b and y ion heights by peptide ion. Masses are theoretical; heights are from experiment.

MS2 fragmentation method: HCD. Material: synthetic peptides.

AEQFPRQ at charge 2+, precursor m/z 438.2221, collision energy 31
147.076|5.0 y1
201.087|33.0 b2
303.178|13.0 y2
329.146|8.0 b3
400.230|100.0 y3
547.299|77.0 y4
675.357|86.0 y5
804.400|5.0 y6

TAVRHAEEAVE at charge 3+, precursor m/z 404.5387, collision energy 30
148.060|62.0 y1
173.092|9.0 b2
247.129|2.0 y2
283.164|5.0 b5²⁺
318.682|12.0 b6²⁺
383.204|41.0 b7²⁺
428.262|4.0 b4
447.725|100.0 b8²⁺
483.244|69.0 b9²⁺
565.320|10.0 b5
636.358|8.0 b6
765.400|6.0 b7
894.443|12.0 b8
965.480|13.0 b9

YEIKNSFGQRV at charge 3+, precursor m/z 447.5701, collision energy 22
118.086|4.0 y1
230.137|5.0 y4²⁺
274.187|2.0 y2
293.113|39.0 b2
303.672|6.0 y5²⁺
347.188|1.0 y6²⁺
368.187|4.0 b6²⁺
402.246|6.0 y3
406.197|3.0 b3
441.721|4.0 b7²⁺
459.267|82.0 y4
468.257|22.0 y8²⁺
524.799|100.0 y9²⁺
589.320|49.0 y10²⁺
606.336|9.0 y5
648.335|4.0 b5
693.368|6.0 y6
735.367|10.0 b6
807.411|11.0 y7

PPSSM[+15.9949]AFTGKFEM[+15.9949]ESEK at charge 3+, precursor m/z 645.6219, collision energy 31
147.113|39.3 y1
195.113|3.6 b2
276.155|10.7 y2
282.145|3.6 b3
363.187|21.4 y3
458.192|7.1 y7²⁺
492.230|7.1 y4
516.212|7.1 b5
522.239|7.1 y8²⁺
550.750|14.3 y9²⁺
584.279|10.7 b11²⁺
587.249|42.8 b6
601.274|14.3 y10²⁺
639.265|17.9 y5
648.800|7.1 b12²⁺
674.808|3.6 y11²⁺
710.327|10.7 y12²⁺
734.318|25.0 b7
768.308|28.6 y6
827.360|7.1 y14²⁺
830.355|7.1 b15²⁺
835.365|21.4 b8
870.876|32.2 y15²⁺
892.387|14.3 b9
915.376|67.9 y7
919.403|100.0 y16²⁺
1100.493|21.4 y9
1201.541|14.3 y10

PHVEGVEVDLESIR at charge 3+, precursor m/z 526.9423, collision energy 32
175.119|44.0 y1
235.119|27.0 b2
260.629|1.0 b5²⁺
288.203|8.0 y2
309.184|7.0 y5²⁺
310.164|2.0 b6²⁺
334.187|12.0 b3
374.685|12.0 b7²⁺
375.235|57.0 y3
416.232|4.0 y7²⁺
424.219|1.0 b8²⁺
463.230|14.0 b4
481.733|10.0 b9²⁺
504.278|100.0 y4
520.251|45.0 b5
617.362|65.0 y5
619.320|57.0 b6
732.389|99.0 y6
741.383|12.0 y13²⁺
748.362|76.0 b7
831.457|24.0 y7
847.431|7.0 b8
960.500|6.0 y8
962.458|24.0 b9
1075.542|2.0 b10

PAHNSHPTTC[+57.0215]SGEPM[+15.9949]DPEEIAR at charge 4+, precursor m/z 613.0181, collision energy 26
175.119|1.0 y1
246.156|2.0 y2
357.693|34.0 y6²⁺
359.240|4.0 y3
415.206|5.0 y7²⁺
459.526|2.0 b13³⁺
488.283|9.0 y4
488.724|1.0 y8²⁺
491.877|3.0 b14³⁺
537.250|78.0 y9²⁺
552.238|8.0 b10²⁺
595.754|7.0 b11²⁺
617.325|8.0 y5
624.265|15.0 b12²⁺
644.290|10.0 b6
688.786|100.0 b13²⁺
714.378|53.0 y6
737.312|2.0 b14²⁺
810.830|4.0 b15²⁺
829.405|24.0 y7
868.344|12.0 b16²⁺
976.440|3.0 y8
1073.493|4.0 y9
1376.565|4.0 b13

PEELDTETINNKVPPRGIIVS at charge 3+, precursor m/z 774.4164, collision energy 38
106.050|2.0 y1
205.118|2.0 y2
227.103|37.0 b2
356.145|33.0 b3
469.229|7.0 b4
584.256|14.0 b5
644.409|4.0 y6
685.304|3.0 b6
741.462|7.0 y7
814.346|4.0 b7
838.515|100.0 y8
915.394|4.0 b8
937.583|23.0 y9
1065.678|6.0 y10
1179.721|5.0 y11
1293.764|8.0 y12
1406.848|1.0 y13
1507.896|1.0 y14

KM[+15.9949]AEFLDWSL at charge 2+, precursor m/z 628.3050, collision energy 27
132.102|18.0 y1
219.134|73.0 y2
276.138|2.0 b2
347.175|2.0 b3
368.689|2.0 b6²⁺
405.213|10.0 y3
426.202|8.0 b7²⁺
476.217|8.0 b4
519.242|12.0 b8²⁺
520.240|3.0 y4
562.758|16.0 b9²⁺
623.286|14.0 b5
633.324|2.0 y5
736.370|33.0 b6
780.393|2.0 y6
851.397|100.0 b7
1037.476|64.0 b8
1124.508|17.0 b9

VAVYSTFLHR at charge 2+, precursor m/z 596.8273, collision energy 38
171.113|100.0 b2
175.119|43.0 y1
270.181|18.0 b3
312.178|15.0 y2
337.193|2.0 y5²⁺
380.709|3.0 y6²⁺
425.262|14.0 y3
462.240|5.0 y7²⁺
572.330|18.0 y4
673.378|26.0 y5
760.410|82.0 y6
923.473|81.0 y7
1022.542|26.0 y8
1093.579|11.0 y9

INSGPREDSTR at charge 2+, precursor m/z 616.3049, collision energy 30
175.119|42.7 y1
228.134|17.7 b2
276.167|4.4 y2
315.166|4.4 b3
363.199|100.0 y3
430.715|2.9 y7²⁺
459.225|7.4 y8²⁺
478.226|11.8 y4
502.741|10.3 y9²⁺
529.249|13.2 b10²⁺
559.763|10.3 y10²⁺
625.342|4.4 b6
754.384|7.4 b7
869.411|75.0 b8
956.443|5.9 b9
1057.491|13.2 b10

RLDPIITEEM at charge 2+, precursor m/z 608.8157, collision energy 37
150.058|44.0 y1
279.101|7.0 y2
385.219|100.0 b3
482.272|13.0 b4
595.356|65.0 b5
708.440|45.0 b6
809.488|13.0 b7
938.531|27.0 b8
1067.573|14.0 b9

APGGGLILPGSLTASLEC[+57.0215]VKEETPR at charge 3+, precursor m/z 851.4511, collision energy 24
453.246|21.1 b6
566.330|26.3 b7
679.414|31.6 b8
937.470|100.0 y17²⁺
994.012|57.9 y18²⁺
1050.554|36.8 y19²⁺
1192.628|15.8 y23²⁺

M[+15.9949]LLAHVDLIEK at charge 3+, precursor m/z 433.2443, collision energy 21
147.113|10.4 y1
261.127|10.4 b2
276.155|6.2 y2
291.657|6.2 b5²⁺
358.713|6.2 y6²⁺
374.211|6.2 b3
389.239|6.2 y3
398.705|4.2 b7²⁺
427.243|25.0 y7²⁺
445.248|2.1 b4
455.247|2.1 b8²⁺
462.761|56.2 y8²⁺
502.324|6.2 y4
519.303|100.0 y9²⁺
575.845|29.2 y10²⁺
582.307|4.2 b5
617.350|16.7 y5
716.419|10.4 y6
909.486|4.2 b8